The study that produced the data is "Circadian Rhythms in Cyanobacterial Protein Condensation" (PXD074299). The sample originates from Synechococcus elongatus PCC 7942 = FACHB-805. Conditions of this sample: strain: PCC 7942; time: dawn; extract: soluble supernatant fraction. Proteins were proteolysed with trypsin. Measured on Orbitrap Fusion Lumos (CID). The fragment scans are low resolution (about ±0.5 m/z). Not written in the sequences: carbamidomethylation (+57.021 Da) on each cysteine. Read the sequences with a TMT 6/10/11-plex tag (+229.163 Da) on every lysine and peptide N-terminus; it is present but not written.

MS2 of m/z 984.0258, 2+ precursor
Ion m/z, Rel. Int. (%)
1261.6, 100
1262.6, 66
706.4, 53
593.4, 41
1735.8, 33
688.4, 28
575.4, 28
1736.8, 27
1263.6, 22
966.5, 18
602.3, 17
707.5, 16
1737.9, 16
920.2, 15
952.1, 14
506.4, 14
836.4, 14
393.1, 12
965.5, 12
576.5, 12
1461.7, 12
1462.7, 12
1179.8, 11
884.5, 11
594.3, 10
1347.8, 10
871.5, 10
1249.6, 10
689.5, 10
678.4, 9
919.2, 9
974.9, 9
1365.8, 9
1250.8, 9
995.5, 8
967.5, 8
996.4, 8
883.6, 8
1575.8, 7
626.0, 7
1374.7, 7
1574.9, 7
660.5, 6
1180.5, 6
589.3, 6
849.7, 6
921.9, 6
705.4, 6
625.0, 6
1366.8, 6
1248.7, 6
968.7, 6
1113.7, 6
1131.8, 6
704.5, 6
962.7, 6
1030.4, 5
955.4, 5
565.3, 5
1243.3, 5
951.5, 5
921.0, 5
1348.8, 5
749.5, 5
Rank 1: YLSIPQSISFPSAN[Deamidated]GR, 95%
Modified residues: deamidation on N14
Chemical formula: C86[13C]4H140N21[15N]O27
Monoisotopic mass: 1966.0363 Da
Share of listed intensity explained: 67%
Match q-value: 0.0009
Neutral mass: 1966.037 Da
Residues whose order the peaks leave open: P5-I8, P11-N14, G15-R16
Annotated peaks: b1 (393.1); b2 (506.4); a3 (565.3); b3-H2O (575.4); b3-H2O isotope (576.5); b3 (593.4); b3 isotope (594.3); y6 (602.3); a4 (678.4); b4-H2O (688.4); b4-H2O isotope (689.5); b4 (706.4); b4 isotope (707.5); y7 (749.5); y8 (836.4); precursor-H2O^2+ (974.9); b8-H2O (1113.7); b8 (1131.8); y12 (1261.6); y12 isotope (1262.6); b10-H2O (1347.8); b10 (1365.8); b10 isotope (1366.8); y13 (1374.7); y14 (1461.7); y14 isotope (1462.7); y15 (1574.9); y15 isotope (1575.8); b14 (1735.8); b14 isotope (1736.8)